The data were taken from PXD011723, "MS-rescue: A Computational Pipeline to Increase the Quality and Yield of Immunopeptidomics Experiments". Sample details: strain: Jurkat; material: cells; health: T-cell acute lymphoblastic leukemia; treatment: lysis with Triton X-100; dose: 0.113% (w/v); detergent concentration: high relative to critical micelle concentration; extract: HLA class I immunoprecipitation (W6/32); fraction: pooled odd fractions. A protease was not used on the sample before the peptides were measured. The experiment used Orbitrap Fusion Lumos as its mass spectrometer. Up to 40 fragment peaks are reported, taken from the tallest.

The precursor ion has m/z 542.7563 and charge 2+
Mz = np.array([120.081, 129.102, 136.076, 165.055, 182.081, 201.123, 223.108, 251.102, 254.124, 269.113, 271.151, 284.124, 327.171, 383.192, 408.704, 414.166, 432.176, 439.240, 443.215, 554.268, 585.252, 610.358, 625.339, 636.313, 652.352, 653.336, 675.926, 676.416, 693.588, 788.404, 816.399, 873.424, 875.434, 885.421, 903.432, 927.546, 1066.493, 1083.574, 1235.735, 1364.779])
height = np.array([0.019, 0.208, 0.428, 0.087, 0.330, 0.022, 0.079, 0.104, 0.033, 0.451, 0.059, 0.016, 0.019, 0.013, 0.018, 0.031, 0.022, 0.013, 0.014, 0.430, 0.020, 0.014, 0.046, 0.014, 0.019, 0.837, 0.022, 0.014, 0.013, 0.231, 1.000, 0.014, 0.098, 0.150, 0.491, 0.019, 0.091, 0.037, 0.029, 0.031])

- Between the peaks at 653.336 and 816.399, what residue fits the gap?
  A gap of 163.063 fits tyrosine (Y), residue mass 163.063.

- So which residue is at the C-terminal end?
  Tyrosine, i.e. Y.

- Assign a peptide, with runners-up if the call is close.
  NRPADVYSY (confidence 0.99)

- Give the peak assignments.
  136.08 [imm(Y)], 182.08 [y1], 251.10 [y2-H2O], 254.12 [b2-NH3], 269.11 [y2], 271.15 [b2], 284.12 [PAD internal], 327.17 [b6++], 383.19 [PADV internal], 408.70 [b7++], 414.17 [y3-H2O], 432.18 [y3], 439.24 [b4], 443.22 [b8-H2O++], 554.27 [b5], 625.34 [a6], 636.31 [b6-NH3], 653.34 [b6], 788.40 [a7], 816.40 [b7], 875.43 [a8], 885.42 [b8-H2O], 903.43 [b8]

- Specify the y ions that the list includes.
  y1, y2 and y3.

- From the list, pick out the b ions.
  b2, b4, b5, b6, b7 and b8.